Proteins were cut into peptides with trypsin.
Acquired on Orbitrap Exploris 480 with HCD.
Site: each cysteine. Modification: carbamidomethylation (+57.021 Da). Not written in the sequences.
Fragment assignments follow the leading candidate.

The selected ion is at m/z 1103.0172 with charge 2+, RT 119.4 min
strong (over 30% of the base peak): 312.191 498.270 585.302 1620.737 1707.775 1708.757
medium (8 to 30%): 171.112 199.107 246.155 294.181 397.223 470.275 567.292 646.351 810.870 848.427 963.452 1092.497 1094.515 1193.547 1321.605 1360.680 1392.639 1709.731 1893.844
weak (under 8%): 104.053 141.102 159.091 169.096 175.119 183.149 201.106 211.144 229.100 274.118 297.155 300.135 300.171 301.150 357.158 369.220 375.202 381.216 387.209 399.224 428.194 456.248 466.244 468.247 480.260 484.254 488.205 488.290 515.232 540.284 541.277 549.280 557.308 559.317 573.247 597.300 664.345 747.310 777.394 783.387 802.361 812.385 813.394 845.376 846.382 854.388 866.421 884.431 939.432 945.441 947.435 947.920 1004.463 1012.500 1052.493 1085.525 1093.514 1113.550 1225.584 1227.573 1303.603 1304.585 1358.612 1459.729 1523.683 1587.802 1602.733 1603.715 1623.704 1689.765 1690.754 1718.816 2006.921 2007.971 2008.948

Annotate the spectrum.
175.119  y1 +R
246.155  y2 +A
375.202  y3 +E
559.317  y5 +AL
646.351  y6 +S
777.394  y7 +M
848.427  y8 +A
963.452  y9 +D
1092.497  y10 +E
1193.547  y11 +T
1321.605  y12 +Q
1392.639  y13 +A
1523.683  y14 +M
1620.737  y15 +P
810.870  y15^2
1707.775  y16 +S
854.388  y16^2
1893.844  y17 +W
947.435  y17^2
2006.921  y18 +I
1052.493  y19^2 +P
199.107  b2 +TP
312.191  b3 +I
498.270  b4 +W
585.302  b5 +S
813.394  b7 +PM
884.431  b8 +A
1012.500  b9 +Q
470.275  y4-18
945.441  y9-18
1303.603  y12-18
1304.585  y12-17
1602.733  y15-18
1603.715  y15-17
802.361  y15-17^2
1689.765  y16-18
1690.754  y16-17
845.376  y16-18^2
294.181  b3-18
480.260  b4-18
567.292  b5-18
664.345  b6-18
866.421  b8-18
171.112  a2
557.308  a5
1094.515  precursor-17^2
183.149  internal PI-28
201.106  internal PM-28
211.144  internal PI
229.100  internal PM
274.118  internal WS
300.135  internal PMA
300.171  internal IW
301.150  internal AQT
397.223  internal PIW
428.194  internal PMAQ
484.254  internal PIWS
104.053  imm(M)
159.091  imm(W)

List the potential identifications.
{"TPIWSPMAQTEDAMSALEAR": "99%"}

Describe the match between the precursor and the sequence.
Using the theoretical m/z of 1103.0194, one obtains an error of -2.0 ppm.

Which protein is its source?
Short-chain dehydrogenase/oxidoreductase (RL1957, Q1MHW0, Rhizobium johnstonii), residues 184 to 203 (shared; other genes: 10).

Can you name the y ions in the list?
y1, y2, y3, y5, y6, y7, y8, y9, y10, y11, y12, y13, y14, y15, y16, y17, y18 and y19.